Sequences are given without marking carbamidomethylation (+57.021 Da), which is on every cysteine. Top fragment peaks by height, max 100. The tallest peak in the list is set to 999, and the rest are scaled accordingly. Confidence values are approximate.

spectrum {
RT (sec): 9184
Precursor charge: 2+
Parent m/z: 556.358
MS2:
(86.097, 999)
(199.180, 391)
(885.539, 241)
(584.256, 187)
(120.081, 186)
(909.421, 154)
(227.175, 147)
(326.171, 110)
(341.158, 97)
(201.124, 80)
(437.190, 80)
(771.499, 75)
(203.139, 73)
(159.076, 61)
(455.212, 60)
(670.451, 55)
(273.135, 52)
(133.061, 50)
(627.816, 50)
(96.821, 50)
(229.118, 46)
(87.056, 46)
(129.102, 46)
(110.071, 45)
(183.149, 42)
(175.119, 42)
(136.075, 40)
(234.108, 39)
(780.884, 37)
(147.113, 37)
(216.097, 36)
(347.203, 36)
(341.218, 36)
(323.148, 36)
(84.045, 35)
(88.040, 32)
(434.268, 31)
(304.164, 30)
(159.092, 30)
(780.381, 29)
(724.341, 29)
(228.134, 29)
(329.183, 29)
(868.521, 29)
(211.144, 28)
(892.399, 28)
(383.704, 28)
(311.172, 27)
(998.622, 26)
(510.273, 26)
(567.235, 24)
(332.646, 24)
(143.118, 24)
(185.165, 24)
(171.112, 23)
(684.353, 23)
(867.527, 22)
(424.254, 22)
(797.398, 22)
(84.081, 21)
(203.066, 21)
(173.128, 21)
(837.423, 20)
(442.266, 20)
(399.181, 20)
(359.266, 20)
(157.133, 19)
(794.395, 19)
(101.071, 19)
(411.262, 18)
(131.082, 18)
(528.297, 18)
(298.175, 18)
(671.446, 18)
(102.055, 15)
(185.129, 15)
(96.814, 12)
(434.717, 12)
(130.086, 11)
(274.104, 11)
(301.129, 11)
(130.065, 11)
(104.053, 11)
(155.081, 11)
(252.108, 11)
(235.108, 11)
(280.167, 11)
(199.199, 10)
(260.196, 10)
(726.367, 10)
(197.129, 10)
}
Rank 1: LLNTLPTVLK, 99%
Modifications: none; Bonds covered: 7 of 9; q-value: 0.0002
Assignments:
84.08  imm. K-NH3
86.10  imm. L/I
87.06  imm. N
129.10  y1-H2O
130.09  y1-NH3
147.11  y1
173.13  internal TV-CO
183.15  internal LP-CO
199.18  a2
201.12  internal TV
211.14  internal LP
216.10  internal NT
227.18  b2
228.13  internal LN
260.20  y2
280.17  internal PTV-H2O
298.18  internal PTV
311.17  internal LNT-H2O
329.18  internal LNT
341.22  b3
359.27  y3
411.26  internal LPTV
424.25  b4-H2O
434.27  y8-H2O++
442.27  b4
670.45  y6
771.50  y7
867.53  y8-H2O
868.52  y8-NH3
885.54  y8
998.62  y9

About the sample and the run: Enzyme used for proteolysis: trypsin. Peptides were fragmented with HCD and the spectra were recorded on Q Exactive.